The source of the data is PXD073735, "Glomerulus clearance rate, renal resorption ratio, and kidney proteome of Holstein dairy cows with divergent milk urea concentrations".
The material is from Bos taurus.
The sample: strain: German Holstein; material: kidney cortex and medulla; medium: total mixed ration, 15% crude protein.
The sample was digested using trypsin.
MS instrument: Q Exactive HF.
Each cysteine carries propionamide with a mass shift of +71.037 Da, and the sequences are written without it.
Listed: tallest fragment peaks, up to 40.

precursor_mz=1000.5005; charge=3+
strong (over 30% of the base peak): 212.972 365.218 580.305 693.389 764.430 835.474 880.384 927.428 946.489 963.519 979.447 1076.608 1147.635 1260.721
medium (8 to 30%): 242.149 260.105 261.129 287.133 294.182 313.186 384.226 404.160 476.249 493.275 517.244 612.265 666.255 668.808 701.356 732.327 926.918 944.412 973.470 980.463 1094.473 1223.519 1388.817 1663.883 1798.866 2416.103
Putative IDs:
1. IM[Oxidation]SGNM[Oxidation]TLVDELSGMQLAIQAAISQAFK, probability 99%
Mods: oxidation on M2 and oxidation on M6 | Precursor error: -0.6 ppm | Protein: Protein LZIC (LZIC, Q3SZ96) | Position in protein: 60-87 | Order not shown by the fragments: I1-M2, S3-M6, T7-L8, S13-M15, F27-K28
Matched peaks: y(2) (294.182) | y(3) (365.218) | y(4) (493.275) | y(5) (580.305) | y(6) (693.389) | y(7) (764.430) | y(8) (835.474) | y(9) (963.519) | y(10) (1076.608) | y(11) (1147.635) | y(12) (1260.721) | y(13) (1388.817) | y(16) (1663.883) | b(2) (261.129) | b(6) (666.255) | b(8) (880.384) | b(9) (979.447) | b(10) (1094.473) | b(11) (1223.519) | y(4)-NH3 (476.249) | y(9)-NH3 (946.489) | internal-QL (242.149) | internal-MQ (260.105) | internal-SQA (287.133) | internal-QLA (313.186) | internal-SGMQ (404.160)